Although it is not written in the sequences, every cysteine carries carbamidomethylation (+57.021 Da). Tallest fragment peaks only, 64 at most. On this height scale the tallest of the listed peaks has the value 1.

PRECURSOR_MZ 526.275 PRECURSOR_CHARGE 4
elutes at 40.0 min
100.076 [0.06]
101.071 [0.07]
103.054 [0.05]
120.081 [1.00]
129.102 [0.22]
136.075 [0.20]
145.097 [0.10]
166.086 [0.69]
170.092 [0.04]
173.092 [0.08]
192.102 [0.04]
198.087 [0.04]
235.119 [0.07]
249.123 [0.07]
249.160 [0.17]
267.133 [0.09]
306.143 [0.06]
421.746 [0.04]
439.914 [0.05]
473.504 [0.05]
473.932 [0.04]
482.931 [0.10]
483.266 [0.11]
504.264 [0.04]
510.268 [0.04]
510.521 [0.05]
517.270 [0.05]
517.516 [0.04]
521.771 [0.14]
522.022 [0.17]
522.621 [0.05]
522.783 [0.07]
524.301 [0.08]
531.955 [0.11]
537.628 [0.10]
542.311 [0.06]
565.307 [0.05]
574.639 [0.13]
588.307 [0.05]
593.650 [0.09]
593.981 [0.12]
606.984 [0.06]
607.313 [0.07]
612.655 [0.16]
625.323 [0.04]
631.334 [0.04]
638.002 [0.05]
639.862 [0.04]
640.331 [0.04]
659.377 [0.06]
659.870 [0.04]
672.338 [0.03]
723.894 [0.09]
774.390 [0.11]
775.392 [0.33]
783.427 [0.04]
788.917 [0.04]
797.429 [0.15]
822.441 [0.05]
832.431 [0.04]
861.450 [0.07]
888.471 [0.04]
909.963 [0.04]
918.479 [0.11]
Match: ATKAREGKLQPHEFQGGTF (confident)
Modifications: none; Elemental formula: C93H144N28O28; Theoretical neutral mass: 2101.0705 Da; Intensity explained: 61%; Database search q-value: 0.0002; Protein: Dihydrolipoyllysine-residue acetyltransferase component of pyruvate dehydrogenase complex, mitochondrial (DLAT, P10515); Protein positions: 545-563; Neutral mass: 2101.071 Da
Matched peaks: imm Q = 101.071, imm F = 120.081, a2 = 145.097, y1 = 166.086, b2 = 173.092, internal PH = 235.119, y2-H2O = 249.123, y2 = 267.133, y3-H2O = 306.143, b8++ = 421.746, b12+++ = 439.914, b13+++ = 482.931, b13+++ M+1 = 483.266, parent-H2O++++ = 521.771, parent-NH3++++ = 522.022, b14+++ = 531.955, b10++ = 542.311, b15+++ = 574.639, b16+++ = 593.650, b16+++ M+1 = 593.981, b17+++ = 612.655, b12++ = 659.377, b13++ = 723.894, b14-NH3++ = 788.917, b14++ = 797.429, b15++ = 861.450, b17-NH3++ = 909.963, b17++ = 918.479

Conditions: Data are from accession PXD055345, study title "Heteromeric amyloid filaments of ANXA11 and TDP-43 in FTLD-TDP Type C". Sample origin: Homo sapiens. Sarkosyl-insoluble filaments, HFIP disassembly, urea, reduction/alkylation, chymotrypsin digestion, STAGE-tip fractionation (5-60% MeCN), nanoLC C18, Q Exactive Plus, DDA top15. Sample details: material: prefrontal cortex, sarkosyl-insoluble filament extract; clinical group: FTLD-TDP type C; extract: sarkosyl-insoluble, chymotrypsin digest; fraction: 4. Cleaved with chymotrypsin. Acquired on Q Exactive Plus with HCD.